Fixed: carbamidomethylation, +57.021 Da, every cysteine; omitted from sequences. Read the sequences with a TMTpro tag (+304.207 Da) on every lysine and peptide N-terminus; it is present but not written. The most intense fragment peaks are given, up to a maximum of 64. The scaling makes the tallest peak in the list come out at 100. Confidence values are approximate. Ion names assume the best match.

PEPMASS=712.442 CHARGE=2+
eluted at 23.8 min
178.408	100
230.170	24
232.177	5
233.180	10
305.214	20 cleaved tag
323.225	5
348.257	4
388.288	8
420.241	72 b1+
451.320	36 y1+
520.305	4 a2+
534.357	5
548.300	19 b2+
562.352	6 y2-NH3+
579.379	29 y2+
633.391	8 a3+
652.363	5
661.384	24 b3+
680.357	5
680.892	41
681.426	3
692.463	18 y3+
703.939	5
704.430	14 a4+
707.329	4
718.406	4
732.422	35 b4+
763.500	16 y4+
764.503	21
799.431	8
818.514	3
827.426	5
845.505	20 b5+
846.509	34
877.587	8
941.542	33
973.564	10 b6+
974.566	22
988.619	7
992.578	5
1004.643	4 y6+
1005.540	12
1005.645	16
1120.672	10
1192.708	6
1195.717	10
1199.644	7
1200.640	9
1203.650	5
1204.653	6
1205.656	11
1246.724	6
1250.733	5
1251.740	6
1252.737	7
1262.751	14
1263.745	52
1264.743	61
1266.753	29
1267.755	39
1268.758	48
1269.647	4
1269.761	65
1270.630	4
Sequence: DQLAIQK
Confidence: 99%
Close rivals: nothing close
Chemical formula: C51[13C]14H112N12[15N]4O18 | Theoretical neutral mass: 1422.8692 Da | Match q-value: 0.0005 | Observed mass: 1422.869 Da | Residues whose order the peaks leave open: none

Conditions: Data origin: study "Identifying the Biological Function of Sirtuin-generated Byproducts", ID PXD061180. The specimen is from Homo sapiens. Recorded for this sample: strain: HCT116; material: cell lysate; extract: soluble fraction after 48-58 °C heat gradient; multiplexed treatments: water control, O-acetyl-ADP-ribose, ADP-ribose, nicotinamide, NAD, AMP (1 mM each). Proteins were digested with trypsin. Instrument: Orbitrap Fusion Lumos; fragmentation: HCD.